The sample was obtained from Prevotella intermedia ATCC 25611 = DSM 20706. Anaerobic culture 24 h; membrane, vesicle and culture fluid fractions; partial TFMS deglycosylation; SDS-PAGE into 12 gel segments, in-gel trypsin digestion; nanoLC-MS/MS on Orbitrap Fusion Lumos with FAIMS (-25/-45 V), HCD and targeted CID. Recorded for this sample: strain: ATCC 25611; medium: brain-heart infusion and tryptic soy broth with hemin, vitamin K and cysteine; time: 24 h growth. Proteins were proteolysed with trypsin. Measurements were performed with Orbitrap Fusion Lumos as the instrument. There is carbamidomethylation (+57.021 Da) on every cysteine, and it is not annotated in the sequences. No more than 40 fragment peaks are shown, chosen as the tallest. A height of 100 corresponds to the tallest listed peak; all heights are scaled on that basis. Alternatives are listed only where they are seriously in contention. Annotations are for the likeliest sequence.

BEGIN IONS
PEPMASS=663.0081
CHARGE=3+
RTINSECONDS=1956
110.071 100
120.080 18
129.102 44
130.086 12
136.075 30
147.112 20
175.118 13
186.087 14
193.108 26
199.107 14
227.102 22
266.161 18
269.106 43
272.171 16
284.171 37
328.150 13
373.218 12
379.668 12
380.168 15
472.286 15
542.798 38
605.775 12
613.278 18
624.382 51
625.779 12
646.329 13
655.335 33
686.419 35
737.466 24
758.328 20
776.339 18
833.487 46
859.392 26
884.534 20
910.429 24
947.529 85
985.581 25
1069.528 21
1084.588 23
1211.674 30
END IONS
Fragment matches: y1 (147.112) | y2 (284.171) | y6 (624.382) | y7 (737.466) | y8 (884.534) | y9 (985.581) | y11 (1211.674) | b2 (269.106) | b5 (613.278) | b6 (776.339) | b10++ (625.779) | y1-H2O (129.102) | y1-NH3 (130.086) | y2-H2O (266.161) | b6-H2O (758.328) | b6-H2O++ (379.668) | int PE-CO (199.107) | int PE (227.102) | int PET (328.150) | imm(H) (110.071) | imm(F) (120.080) | imm(Y) (136.075)
Top hit: HMSEKYPETFIGIAVHK
Certainty: 90%
Formula: C91H139N23O25S
Precursor mass error: -0.4 ppm
Cleavages seen: 9 of 16